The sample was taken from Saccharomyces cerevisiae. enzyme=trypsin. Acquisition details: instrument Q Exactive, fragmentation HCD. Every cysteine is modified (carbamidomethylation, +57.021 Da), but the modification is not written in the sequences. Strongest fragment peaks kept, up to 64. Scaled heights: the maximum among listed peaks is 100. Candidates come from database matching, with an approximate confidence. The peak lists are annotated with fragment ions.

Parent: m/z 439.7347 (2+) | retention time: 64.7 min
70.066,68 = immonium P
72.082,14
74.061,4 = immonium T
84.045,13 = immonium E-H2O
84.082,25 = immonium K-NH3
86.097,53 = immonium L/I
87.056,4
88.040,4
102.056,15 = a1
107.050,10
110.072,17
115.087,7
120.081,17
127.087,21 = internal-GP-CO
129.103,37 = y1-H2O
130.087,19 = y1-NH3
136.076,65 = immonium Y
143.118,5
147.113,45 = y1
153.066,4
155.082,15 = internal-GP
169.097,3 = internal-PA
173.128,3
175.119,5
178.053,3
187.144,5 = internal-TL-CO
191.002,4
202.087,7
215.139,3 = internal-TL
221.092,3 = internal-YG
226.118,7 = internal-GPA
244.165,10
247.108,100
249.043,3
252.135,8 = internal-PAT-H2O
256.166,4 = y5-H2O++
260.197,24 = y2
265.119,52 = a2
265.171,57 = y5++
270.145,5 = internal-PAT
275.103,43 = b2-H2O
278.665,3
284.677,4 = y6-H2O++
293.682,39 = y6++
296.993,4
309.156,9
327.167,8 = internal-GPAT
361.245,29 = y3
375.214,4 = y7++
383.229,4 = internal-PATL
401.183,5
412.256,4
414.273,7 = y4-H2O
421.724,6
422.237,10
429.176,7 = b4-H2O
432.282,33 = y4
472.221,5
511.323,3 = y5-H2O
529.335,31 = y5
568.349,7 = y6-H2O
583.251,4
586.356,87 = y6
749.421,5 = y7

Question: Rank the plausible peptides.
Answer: EYGPATLK
Probability: 0.99

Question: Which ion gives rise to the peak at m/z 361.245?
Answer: m/z 361.245 is labelled y3, which refers to the last 3 residues (TLK), charge 1+.

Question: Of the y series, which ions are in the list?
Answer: y1, y2, y3, y4, y5, y6 and y7.

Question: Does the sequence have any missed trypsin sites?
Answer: Zero missed sites.

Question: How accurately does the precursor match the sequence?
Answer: m/z calculated: 439.7345. Resulting error: +0.4 ppm.